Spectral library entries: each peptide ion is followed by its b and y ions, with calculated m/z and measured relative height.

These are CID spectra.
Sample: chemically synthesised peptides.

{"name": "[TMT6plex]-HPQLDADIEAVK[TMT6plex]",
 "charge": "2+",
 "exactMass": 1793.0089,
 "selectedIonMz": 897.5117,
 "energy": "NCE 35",
 "data": [[367.229,480,"b(1)"],[376.276,210,"y(1)"],[475.344,100,"y(2)"],[503.761,40,"b(7)++"],[545.303,10,"y(8)++"],[546.381,220,"y(3)"],[592.340,60,"b(3)"],[624.825,20,"b(9)++"],[660.343,20,"b(10)++"],[675.424,110,"y(4)"],[705.424,70,"b(4)"],[714.401,90,"y(11)++"],[788.508,410,"y(5)"],[820.451,430,"b(5)"],[903.535,50,"y(6)"],[974.572,420,"y(7)"],[1006.516,330,"b(7)"],[1089.599,130,"y(8)"],[1119.600,50,"b(8)"],[1202.683,100,"y(9)"],[1248.642,130,"b(9)"],[1319.679,70,"b(10)"],[1330.742,30,"y(10)"],[1418.748,110,"b(11)"],[1427.794,999,"y(11)"]]}

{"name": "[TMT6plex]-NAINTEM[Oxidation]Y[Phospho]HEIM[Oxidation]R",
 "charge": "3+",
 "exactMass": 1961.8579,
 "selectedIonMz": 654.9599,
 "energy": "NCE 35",
 "data": [[218.123,10,"y(3)++"],[282.644,10,"y(4)++"],[322.154,230,"y(2)"],[344.213,120,"b(1)"],[351.174,220,"y(5)++"],[415.250,410,"b(2)"],[435.238,320,"y(3)"],[472.688,280,"y(6)++"],[528.334,829,"b(3)"],[546.206,959,"y(7)++"],[564.281,460,"y(4)"],[610.727,190,"y(8)++"],[642.377,669,"b(4)"],[661.251,30,"y(9)++"],[700.299,410,"b(9)++"],[701.340,539,"y(5)"],[718.273,180,"y(10)++"],[743.425,460,"b(5)"],[764.821,999,"b(10)++"],[774.815,60,"y(11)++"],[810.333,80,"y(12)++"],[821.363,959,"b(11)++"],[872.468,889,"b(6)"],[894.880,769,"b(12)++"],[944.370,280,"y(6)"],[1019.503,100,"b(7)"],[1091.405,200,"y(7)"],[1262.533,70,"b(8)"],[1399.591,20,"b(9)"]]}

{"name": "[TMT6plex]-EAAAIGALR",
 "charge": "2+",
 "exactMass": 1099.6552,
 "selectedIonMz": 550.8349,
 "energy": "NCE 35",
 "data": [[175.119,200,"y(1)"],[288.203,20,"y(2)"],[359.240,380,"y(3)"],[416.262,90,"y(4)"],[430.250,220,"b(2)"],[501.287,260,"b(3)"],[529.346,100,"y(5)"],[572.324,549,"b(4)"],[600.383,170,"y(6)"],[671.420,270,"y(7)"],[685.408,400,"b(5)"],[742.457,999,"y(8)"],[813.467,879,"b(7)"],[926.551,440,"b(8)"]]}

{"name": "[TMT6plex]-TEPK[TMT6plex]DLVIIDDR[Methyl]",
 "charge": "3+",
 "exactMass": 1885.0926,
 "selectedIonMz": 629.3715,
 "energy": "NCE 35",
 "data": [[189.135,50,"y(1)"],[304.162,270,"y(2)"],[457.789,10,"b(4)++"],[460.260,60,"b(2)"],[515.303,360,"b(5)++"],[571.845,50,"b(6)++"],[621.379,80,"b(7)++"],[645.357,20,"y(5)"],[677.921,110,"b(8)++"],[713.927,130,"y(10)++"],[734.463,50,"b(9)++"],[744.425,10,"y(6)"],[791.976,999,"b(10)++"],[849.490,270,"b(11)++"],[857.509,90,"y(7)"]]}

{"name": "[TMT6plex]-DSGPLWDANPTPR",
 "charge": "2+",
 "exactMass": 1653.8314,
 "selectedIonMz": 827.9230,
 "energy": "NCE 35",
 "data": [[272.172,20,"y(2)"],[345.197,120,"b(1)"],[432.229,70,"b(2)"],[470.272,70,"y(4)"],[489.251,70,"b(3)"],[584.315,40,"y(5)"],[586.303,20,"b(4)"],[612.312,20,"y(11)++"],[655.352,999,"y(6)"],[699.387,140,"b(5)"],[770.379,110,"y(7)"],[885.467,100,"b(6)"],[956.458,70,"y(8)"],[1000.494,979,"b(7)"],[1069.542,10,"y(9)"],[1071.531,80,"b(8)"],[1166.595,90,"y(10)"],[1185.574,190,"b(9)"],[1223.617,80,"y(11)"],[1310.649,190,"y(12)"],[1383.674,40,"b(11)"],[1480.727,20,"b(12)"]]}

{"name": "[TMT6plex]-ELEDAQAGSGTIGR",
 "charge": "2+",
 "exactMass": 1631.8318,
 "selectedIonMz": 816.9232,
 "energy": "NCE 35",
 "data": [[345.224,10,"y(3)"],[359.213,160,"b(1)"],[472.297,90,"b(2)"],[503.294,30,"y(5)"],[590.326,30,"y(6)"],[601.339,180,"b(3)"],[647.347,100,"y(7)"],[716.366,999,"b(4)"],[718.384,120,"y(8)"],[787.404,90,"b(5)"],[846.443,80,"y(9)"],[915.462,170,"b(6)"],[917.480,969,"y(10)"],[986.499,120,"b(7)"],[1032.507,200,"y(11)"],[1043.521,50,"b(8)"],[1130.553,40,"b(9)"],[1161.549,120,"y(12)"],[1187.574,20,"b(10)"],[1274.634,180,"y(13)"],[1288.622,40,"b(11)"],[1401.706,20,"b(12)"],[1458.727,50,"b(13)"]]}

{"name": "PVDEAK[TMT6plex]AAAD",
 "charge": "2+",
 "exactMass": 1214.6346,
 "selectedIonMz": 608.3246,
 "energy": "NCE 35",
 "data": [[197.128,30,"b(2)"],[205.082,10,"y(2)"],[312.155,160,"b(3)"],[347.156,30,"y(4)"],[435.250,370,"b(6)++"],[441.198,80,"b(4)"],[452.750,20,"y(7)++"],[470.769,370,"b(7)++"],[506.287,999,"b(8)++"],[510.264,40,"y(8)++"],[512.235,70,"b(5)"],[541.806,689,"b(9)++"],[559.798,50,"y(9)++"],[704.414,110,"y(5)"],[775.451,90,"y(6)"],[869.493,100,"b(6)"],[904.494,50,"y(7)"],[940.530,40,"b(7)"],[1011.567,20,"b(8)"],[1019.521,170,"y(8)"]]}

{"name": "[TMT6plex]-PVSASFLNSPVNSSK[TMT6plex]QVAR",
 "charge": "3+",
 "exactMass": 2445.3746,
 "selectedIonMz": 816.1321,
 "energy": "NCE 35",
 "data": [[327.223,32,"b(1)"],[345.224,64,"y(3)"],[415.774,97,"y(5)++"],[426.291,387,"b(2)"],[459.290,64,"y(6)++"],[473.283,258,"y(4)"],[502.806,161,"y(7)++"],[513.323,226,"b(3)"],[559.828,129,"y(8)++"],[584.361,354,"b(4)"],[657.888,838,"y(10)++"],[671.393,322,"b(5)"],[701.404,741,"y(11)++"],[758.426,419,"y(12)++"],[818.461,193,"b(6)"],[830.541,64,"y(5)"],[888.502,193,"y(14)++"],[917.573,161,"y(6)"],[931.545,774,"b(7)"],[967.536,451,"y(16)++"],[987.557,290,"b(15)++"],[1004.605,129,"y(7)"],[1011.052,451,"y(17)++"],[1045.588,322,"b(8)"],[1051.586,354,"b(16)++"],[1060.587,161,"y(18)++"],[1101.120,419,"b(17)++"],[1118.648,290,"y(8)"],[1132.620,387,"b(9)"],[1136.639,999,"b(18)++"],[1217.716,97,"y(9)"],[1314.769,387,"y(10)"],[1328.741,97,"b(11)"],[1401.801,129,"y(11)"],[1515.844,129,"y(12)"],[1628.928,32,"y(13)"]]}

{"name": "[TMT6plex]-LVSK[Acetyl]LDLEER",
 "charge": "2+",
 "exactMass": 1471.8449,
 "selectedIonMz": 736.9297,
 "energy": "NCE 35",
 "data": [[304.162,460,"y(2)"],[343.254,300,"b(1)"],[433.204,20,"y(3)"],[442.323,220,"b(2)"],[464.289,10,"b(6)++"],[529.355,110,"b(3)"],[546.288,999,"y(4)"],[585.353,10,"b(8)++"],[661.315,60,"y(5)"],[699.460,150,"b(4)"],[774.399,50,"y(6)"],[812.544,120,"b(5)"],[927.571,699,"b(6)"],[944.505,30,"y(7)"],[1031.537,140,"y(8)"],[1040.655,60,"b(7)"],[1130.605,120,"y(9)"],[1169.698,130,"b(8)"],[1298.740,40,"b(9)"]]}

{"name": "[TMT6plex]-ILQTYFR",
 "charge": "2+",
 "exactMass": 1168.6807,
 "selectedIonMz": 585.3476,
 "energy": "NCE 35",
 "data": [[175.119,190,"y(1)"],[322.187,70,"y(2)"],[343.254,589,"b(1)"],[357.682,10,"y(5)++"],[414.224,20,"y(6)++"],[456.338,430,"b(2)"],[485.251,100,"y(3)"],[685.445,529,"b(4)"],[714.357,270,"y(5)"],[827.441,999,"y(6)"],[848.508,699,"b(5)"],[995.576,500,"b(6)"]]}

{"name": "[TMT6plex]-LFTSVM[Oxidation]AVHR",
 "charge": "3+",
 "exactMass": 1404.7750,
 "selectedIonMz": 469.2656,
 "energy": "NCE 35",
 "data": [[156.593,21,"y(2)++"],[175.119,187,"y(1)"],[206.127,21,"y(3)++"],[241.645,83,"y(4)++"],[312.178,416,"y(2)"],[315.163,395,"y(5)++"],[343.254,42,"b(1)"],[364.697,291,"y(6)++"],[408.213,125,"y(7)++"],[411.246,458,"y(3)"],[458.737,125,"y(8)++"],[482.283,812,"y(4)"],[490.323,125,"b(2)"],[532.271,42,"y(9)++"],[591.370,146,"b(3)"],[616.339,354,"b(9)++"],[629.319,999,"y(5)"],[678.402,687,"b(4)"],[728.387,62,"y(6)"],[777.471,500,"b(5)"],[815.419,42,"y(7)"],[924.506,42,"b(6)"],[995.543,42,"b(7)"],[1094.612,42,"b(8)"]]}

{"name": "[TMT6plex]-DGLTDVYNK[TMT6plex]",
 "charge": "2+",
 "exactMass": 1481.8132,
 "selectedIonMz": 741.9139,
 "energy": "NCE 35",
 "data": [[345.197,220,"b(1)"],[376.276,130,"y(1)"],[402.219,110,"b(2)"],[490.319,180,"y(2)"],[515.303,190,"b(3)"],[616.350,110,"b(4)"],[653.382,330,"y(3)"],[731.377,999,"b(5)"],[752.450,779,"y(4)"],[830.446,230,"b(6)"],[867.477,200,"y(5)"],[968.525,290,"y(6)"],[993.509,150,"b(7)"],[1081.609,60,"y(7)"],[1107.552,130,"b(8)"],[1138.631,360,"y(8)"]]}

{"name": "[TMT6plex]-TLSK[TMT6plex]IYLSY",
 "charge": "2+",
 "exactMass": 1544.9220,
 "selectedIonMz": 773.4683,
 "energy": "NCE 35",
 "data": [[269.113,10,"y(2)"],[331.218,80,"b(1)"],[444.302,270,"b(2)"],[501.342,350,"b(5)++"],[531.334,40,"b(3)"],[582.873,759,"b(6)++"],[639.415,849,"b(7)++"],[682.931,999,"b(8)++"],[888.592,50,"b(4)"],[1001.676,70,"b(5)"],[1015.603,40,"y(6)"],[1102.635,110,"y(7)"],[1164.739,40,"b(6)"],[1215.719,80,"y(8)"],[1277.823,20,"b(7)"]]}

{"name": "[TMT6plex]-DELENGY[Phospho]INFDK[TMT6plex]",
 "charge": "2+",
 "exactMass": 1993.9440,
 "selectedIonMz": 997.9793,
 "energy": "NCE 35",
 "data": [[345.197,250,"b(1)"],[376.276,999,"y(1)"],[474.240,290,"b(2)"],[491.303,150,"y(2)"],[554.768,20,"y(6)++"],[583.278,20,"y(7)++"],[587.324,220,"b(3)"],[638.371,160,"y(3)"],[640.300,40,"y(8)++"],[704.821,60,"y(9)++"],[716.366,559,"b(4)"],[752.414,320,"y(4)"],[761.363,20,"y(10)++"],[830.409,360,"b(5)"],[865.498,360,"y(5)"],[887.431,240,"b(6)"],[1108.528,70,"y(6)"],[1130.460,240,"b(7)"],[1165.549,549,"y(7)"],[1243.545,140,"b(8)"],[1279.592,330,"y(8)"],[1357.587,110,"b(9)"],[1408.635,60,"y(9)"],[1504.656,130,"b(10)"],[1521.719,250,"y(10)"],[1619.683,649,"b(11)"],[1650.761,70,"y(11)"]]}